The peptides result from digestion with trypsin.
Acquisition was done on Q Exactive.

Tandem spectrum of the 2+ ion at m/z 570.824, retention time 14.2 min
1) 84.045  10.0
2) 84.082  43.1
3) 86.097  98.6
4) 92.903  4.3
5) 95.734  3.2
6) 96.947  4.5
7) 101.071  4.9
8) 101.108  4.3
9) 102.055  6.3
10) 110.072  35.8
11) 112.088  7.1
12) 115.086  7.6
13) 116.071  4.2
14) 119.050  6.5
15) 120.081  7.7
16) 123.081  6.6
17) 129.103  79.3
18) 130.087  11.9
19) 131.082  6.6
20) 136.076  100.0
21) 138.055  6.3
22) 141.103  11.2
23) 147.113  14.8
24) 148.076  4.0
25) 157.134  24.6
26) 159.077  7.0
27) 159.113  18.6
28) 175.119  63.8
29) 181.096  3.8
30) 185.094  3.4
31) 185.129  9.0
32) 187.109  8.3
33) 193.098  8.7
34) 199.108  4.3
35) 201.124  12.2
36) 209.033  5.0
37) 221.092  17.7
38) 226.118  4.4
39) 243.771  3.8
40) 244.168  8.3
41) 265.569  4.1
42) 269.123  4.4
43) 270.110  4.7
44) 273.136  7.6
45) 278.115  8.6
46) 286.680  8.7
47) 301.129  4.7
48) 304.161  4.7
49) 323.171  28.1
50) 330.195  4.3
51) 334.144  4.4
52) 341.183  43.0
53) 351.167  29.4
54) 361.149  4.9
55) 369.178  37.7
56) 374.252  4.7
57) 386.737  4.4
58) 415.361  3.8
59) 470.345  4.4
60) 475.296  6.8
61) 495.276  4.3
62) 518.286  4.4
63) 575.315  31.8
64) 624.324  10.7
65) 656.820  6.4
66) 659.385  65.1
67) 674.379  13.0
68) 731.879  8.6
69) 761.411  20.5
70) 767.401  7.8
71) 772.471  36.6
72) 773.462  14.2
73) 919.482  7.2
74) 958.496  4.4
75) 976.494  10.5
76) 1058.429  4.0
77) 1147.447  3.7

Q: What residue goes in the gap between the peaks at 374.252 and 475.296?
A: Subtraction gives 101.044, which matches the residue mass of threonine (T) (101.048).

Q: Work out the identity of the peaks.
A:
* 175.12 = y1 +R
* 374.25 = y3 +AK
* 475.30 = y4 +T
* 286.68 = y5++ +P
* 659.39 = y6 +S
* 330.20 = y6++
* 772.47 = y7 +L
* 386.74 = y7++
* 270.11 = b3 +[Gln->pyro-Glu]-QAS
* 369.18 = b4 +V
* 767.40 = b8
* 351.17 = b4-H2O
* 84.05 = a1
* 341.18 = a4
* 84.08 = Imm-K-NH3
* 86.10 = Imm-L/I
* 101.07 = Imm-Q
* 101.11 = Imm-K
* 112.09 = Imm-R-NH3

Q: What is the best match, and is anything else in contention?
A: [Gln->pyro-Glu]-QASVLSPTAKR, probability 99%

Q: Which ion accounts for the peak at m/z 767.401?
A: m/z 767.401 is assigned as b8, that is, the first 8 residues (QASVLSPT), charge 1+.

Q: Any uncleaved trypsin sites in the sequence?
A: 1; cleavage was missed after K10.